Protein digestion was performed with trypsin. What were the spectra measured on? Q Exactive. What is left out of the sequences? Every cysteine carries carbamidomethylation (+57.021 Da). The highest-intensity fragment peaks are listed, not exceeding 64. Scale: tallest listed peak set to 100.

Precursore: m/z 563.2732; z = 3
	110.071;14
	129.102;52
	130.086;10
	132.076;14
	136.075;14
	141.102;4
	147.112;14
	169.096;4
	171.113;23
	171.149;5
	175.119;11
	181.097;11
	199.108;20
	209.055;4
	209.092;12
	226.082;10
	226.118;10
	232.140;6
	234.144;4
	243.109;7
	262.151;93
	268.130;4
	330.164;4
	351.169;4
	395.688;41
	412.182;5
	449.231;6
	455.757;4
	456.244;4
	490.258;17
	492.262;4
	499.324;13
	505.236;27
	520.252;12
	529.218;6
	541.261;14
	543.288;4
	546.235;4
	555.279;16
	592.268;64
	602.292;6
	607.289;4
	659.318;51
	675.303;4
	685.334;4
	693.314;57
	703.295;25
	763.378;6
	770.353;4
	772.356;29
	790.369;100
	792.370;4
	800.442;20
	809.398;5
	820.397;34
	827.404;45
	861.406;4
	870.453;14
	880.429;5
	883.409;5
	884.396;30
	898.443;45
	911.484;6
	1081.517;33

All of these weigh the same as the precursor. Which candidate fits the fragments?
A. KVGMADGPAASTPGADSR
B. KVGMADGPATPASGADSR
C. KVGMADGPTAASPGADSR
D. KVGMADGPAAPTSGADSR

Choice D (KVGMADGPAAPTSGADSR). Number of matched b and y ions: 11 for A, 9 for B, 6 for C and 13 for D.

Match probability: 0.99
Explained peaks: 141.102 -> int. PA-CO, 169.096 -> int. PA, 171.113 -> int. PT-CO, 175.119 -> y1, 181.097 -> int. PT-H2O, 199.108 -> int. PT, 226.118 -> int. GPA, 262.151 -> y2, 330.164 -> b7^2, 395.688 -> y8^2, 505.236 -> y5, 592.268 -> y6, 602.292 -> b6, 659.318 -> b7, 675.303 -> y7-H2O, 693.314 -> y7, 772.356 -> y8-H2O, 790.369 -> y8, 809.398 -> b9-H2O, 827.404 -> b9, 861.406 -> y9, 870.453 -> a10, 880.429 -> b10-H2O, 898.443 -> b10
Apparently also in the isolation window: NQGGYDM(+15.99)LGR, 2+, precursor 563.75. Ions: 232.140 -> y2, 243.109 -> b2, 492.262 -> y4, 607.289 -> y5, 770.353 -> y6, 884.396 -> y8